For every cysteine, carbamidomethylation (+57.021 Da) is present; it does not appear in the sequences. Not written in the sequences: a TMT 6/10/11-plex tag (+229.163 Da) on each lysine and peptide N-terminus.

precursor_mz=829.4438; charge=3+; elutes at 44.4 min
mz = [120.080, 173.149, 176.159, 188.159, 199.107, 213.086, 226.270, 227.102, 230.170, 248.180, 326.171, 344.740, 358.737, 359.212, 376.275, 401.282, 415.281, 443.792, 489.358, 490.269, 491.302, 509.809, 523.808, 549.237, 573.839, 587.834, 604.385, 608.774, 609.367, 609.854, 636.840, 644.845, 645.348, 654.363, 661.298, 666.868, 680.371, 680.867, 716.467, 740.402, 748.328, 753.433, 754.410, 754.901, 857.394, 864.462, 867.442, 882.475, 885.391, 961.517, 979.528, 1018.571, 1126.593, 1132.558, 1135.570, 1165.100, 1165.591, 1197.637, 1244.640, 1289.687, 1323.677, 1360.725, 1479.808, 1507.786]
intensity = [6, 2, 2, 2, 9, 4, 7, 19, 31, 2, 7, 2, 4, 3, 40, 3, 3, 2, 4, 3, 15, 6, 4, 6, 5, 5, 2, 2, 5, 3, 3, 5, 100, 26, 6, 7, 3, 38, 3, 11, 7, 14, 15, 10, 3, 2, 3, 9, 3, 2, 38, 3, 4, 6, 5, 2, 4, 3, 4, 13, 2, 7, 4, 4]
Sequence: EKLGCQDAFPEVYDK (prob. 0.99)
Molecular formula: C103[13C]12H179N22[15N]3O33S
Order taken from the database: none
Peaks accounted for:
376.275  y1 +K
491.302  y2 +D
654.363  y3 +Y
753.433  y4 +V
882.475  y5 +E
979.528  y6 +P
490.269  y6++
1126.593  y7 +F
1197.637  y8 +A
359.212  b1 +E
716.467  b2 +K
358.737  b2++
415.281  b3++ +L
443.792  b4++ +G
523.808  b5++ +C
587.834  b6++ +Q
1289.687  b7 +D
645.348  b7++
1360.725  b8 +A
680.867  b8++
1507.786  b9 +F
867.442  b11++ +PE
864.462  y5-H2O
961.517  y6-H2O
636.840  b7-NH3++
1479.808  a9
199.107  internal-PE-CO
227.102  internal-PE
326.171  internal-PEV
120.080  imm F
230.170  tag ion

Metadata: Sample origin: Homo sapiens. Conditions of this sample: strain: SaOS-2; material: osteosarcoma cells; tmt mix: MST4 overexpression and empty vector control, three replicates each. The digest was prepared with trypsin. Mass spectrometer: Orbitrap Fusion. Fragmentation method: HCD.